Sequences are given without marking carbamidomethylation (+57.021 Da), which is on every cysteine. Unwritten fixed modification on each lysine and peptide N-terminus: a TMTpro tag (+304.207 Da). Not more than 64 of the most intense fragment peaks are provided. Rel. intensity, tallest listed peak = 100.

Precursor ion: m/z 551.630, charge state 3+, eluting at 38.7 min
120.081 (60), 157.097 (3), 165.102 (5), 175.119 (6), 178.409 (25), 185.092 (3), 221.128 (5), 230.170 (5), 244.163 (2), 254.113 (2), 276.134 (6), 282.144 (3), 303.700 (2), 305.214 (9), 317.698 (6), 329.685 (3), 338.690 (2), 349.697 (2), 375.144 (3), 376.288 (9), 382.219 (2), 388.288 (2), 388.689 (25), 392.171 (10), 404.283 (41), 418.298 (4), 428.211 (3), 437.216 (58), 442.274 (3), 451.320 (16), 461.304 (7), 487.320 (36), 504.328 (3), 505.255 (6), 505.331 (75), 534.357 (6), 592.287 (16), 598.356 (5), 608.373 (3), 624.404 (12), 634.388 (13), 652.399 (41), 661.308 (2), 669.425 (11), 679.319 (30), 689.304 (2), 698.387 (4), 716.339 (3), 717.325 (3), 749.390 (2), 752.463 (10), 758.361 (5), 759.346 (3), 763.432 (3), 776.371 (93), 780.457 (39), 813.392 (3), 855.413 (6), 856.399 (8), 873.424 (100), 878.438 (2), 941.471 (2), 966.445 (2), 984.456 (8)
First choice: VTFQPPSSIGCR 0.99
Theoretical neutral mass: 1651.8677 Da | Intensity explained: 84% | Protein match: Shootin-1 (SHTN1, A0MZ66)
Annotated peaks:
| m/z | ion |
|---|---|
| 120.08 | imm. F |
| 157.10 | int. PS-CO |
| 175.12 | y1+ |
| 185.09 | int. PS |
| 276.13 | int. FQ |
| 282.14 | int. PPS |
| 305.21 | whole tag |
| 375.14 | y3-NH3+ |
| 376.29 | a1+ |
| 388.69 | y7++ |
| 392.17 | y3+ |
| 404.28 | b1+ |
| 428.21 | y8-H2O++ |
| 437.22 | y8++ |
| 487.32 | b2-H2O+ |
| 505.26 | y4+ |
| 505.33 | b2+ |
| 592.29 | y5+ |
| 624.40 | a3+ |
| 634.39 | b3-H2O+ |
| 652.40 | b3+ |
| 661.31 | y6-H2O+ |
| 679.32 | y6+ |
| 752.46 | a4+ |
| 758.36 | y7-H2O+ |
| 759.35 | y7-NH3+ |
| 763.43 | b4-NH3+ |
| 776.37 | y7+ |
| 780.46 | b4+ |
| 855.41 | y8-H2O+ |
| 856.40 | y8-NH3+ |
| 873.42 | y8+ |
| 984.46 | y9-NH3+ |

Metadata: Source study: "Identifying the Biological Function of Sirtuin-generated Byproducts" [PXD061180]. The sample was taken from Homo sapiens. Protease used: trypsin. Instrument: Orbitrap Fusion Lumos; fragmentation: HCD.